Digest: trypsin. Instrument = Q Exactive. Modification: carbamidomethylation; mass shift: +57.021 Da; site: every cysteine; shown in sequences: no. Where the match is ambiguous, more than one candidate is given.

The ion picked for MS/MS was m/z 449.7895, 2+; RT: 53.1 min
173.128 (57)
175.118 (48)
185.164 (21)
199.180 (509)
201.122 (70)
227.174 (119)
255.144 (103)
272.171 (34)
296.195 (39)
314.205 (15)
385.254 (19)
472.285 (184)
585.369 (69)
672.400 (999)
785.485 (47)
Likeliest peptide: none found
Observed mass: 897.564 Da